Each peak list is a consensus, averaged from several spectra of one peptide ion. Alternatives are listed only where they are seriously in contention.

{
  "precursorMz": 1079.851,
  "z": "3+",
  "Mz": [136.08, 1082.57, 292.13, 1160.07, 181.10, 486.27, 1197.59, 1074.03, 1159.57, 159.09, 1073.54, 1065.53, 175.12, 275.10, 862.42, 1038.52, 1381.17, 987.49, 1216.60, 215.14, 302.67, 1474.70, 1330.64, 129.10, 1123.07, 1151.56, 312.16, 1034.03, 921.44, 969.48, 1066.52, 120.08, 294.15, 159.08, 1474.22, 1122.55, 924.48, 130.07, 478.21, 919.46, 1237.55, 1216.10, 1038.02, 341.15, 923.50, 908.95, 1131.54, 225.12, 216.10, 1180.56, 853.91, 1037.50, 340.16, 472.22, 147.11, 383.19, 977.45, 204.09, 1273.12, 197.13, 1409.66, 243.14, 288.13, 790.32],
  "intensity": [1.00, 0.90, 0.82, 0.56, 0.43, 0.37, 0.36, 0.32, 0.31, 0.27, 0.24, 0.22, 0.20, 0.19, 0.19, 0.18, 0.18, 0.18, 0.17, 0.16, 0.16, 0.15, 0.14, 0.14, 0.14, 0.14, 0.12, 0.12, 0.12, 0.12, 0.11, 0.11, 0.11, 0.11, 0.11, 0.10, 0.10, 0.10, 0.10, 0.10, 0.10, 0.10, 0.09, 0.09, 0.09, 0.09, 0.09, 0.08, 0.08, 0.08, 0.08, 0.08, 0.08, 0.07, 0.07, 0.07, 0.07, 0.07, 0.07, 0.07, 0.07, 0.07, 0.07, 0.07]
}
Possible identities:
1) YQWTNNIGDAHTIGTRPDN(+0.98)GMLSLGVSYR | 0.99
PTMs: deamidation on N19 | Calculated monoisotopic mass: 3236.5309 Da | Explained intensity: 65%
Assignments: 136.08 = imm Y, 1082.57 = y10, 292.13 = b2, 1160.07 = y22++ isotope, 1197.59 = y11, 1074.03 = y20++ isotope, 1159.57 = y22++, 159.09 = imm W, 1073.54 = y20++, 1065.53 = y10-NH3, 175.12 = y1, 275.10 = b2-NH3, 862.42 = y16++, 1038.52 = y19++ isotope, 1216.60 = y23++ isotope, 215.14 = int(TI), 969.48 = y18++, 1066.52 = y10-NH3 isotope, 159.08 = int(GT), 1122.55 = y21-NH3++, 478.21 = b3, 1216.10 = y23++, 1038.02 = y19++, 216.10 = int(TN), 1180.56 = y11-NH3, 853.91 = y16-NH3++, 977.45 = b8, 1273.12 = y24++, 197.13 = int(TI-H2O), 1409.66 = y13, 288.13 = int(WT), 790.32 = b6-NH3

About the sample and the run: The sample was taken from Escherichia coli. Tandem mass spectra were obtained by HCD.